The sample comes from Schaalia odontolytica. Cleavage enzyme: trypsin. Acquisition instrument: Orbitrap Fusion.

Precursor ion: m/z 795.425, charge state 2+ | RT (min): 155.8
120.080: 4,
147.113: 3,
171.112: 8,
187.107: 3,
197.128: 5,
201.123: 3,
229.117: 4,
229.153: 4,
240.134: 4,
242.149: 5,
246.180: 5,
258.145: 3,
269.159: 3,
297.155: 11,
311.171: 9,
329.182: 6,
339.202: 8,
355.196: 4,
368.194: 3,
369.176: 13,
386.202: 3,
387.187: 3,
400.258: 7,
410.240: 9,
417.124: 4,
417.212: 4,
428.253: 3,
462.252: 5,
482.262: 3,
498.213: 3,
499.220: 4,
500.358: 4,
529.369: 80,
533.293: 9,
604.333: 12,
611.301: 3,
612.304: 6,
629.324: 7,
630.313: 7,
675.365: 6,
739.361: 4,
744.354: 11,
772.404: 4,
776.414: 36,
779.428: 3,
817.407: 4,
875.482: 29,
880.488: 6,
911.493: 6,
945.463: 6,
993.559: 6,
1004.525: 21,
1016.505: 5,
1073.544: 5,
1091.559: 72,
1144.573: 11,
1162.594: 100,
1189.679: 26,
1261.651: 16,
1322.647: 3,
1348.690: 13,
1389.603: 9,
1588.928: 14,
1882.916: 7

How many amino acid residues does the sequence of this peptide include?
Length: 17 residues.

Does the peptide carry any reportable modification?
No modifications to list.

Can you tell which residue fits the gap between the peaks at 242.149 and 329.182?
Observed difference: 87.033. Matching residue: serine (S). Residue mass: 87.032.

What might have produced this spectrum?
IGASVASEVTAAATDVK
Estimated probability: 99%

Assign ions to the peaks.
y1+ (147.113); b2+ (171.112); internal SV (187.107); internal VT (201.123); internal EV (229.117); y2-NH3+ (229.153); internal ASV-H2O (240.134); b3+ (242.149); y2+ (246.180); internal ASV (258.145); b4-H2O+ (311.171); b4+ (329.182); internal VASE (387.187); a5+ (400.258); b5-H2O+ (410.240); b5+ (428.253); y4+ (462.252); y5+ (533.293); y6+ (604.333); y7+ (675.365); y8+ (776.414); y9+ (875.482); y10+ (1004.525); y11-H2O+ (1073.544); y11+ (1091.559); y12-H2O+ (1144.573); y12+ (1162.594); y13+ (1261.651); y14+ (1348.690)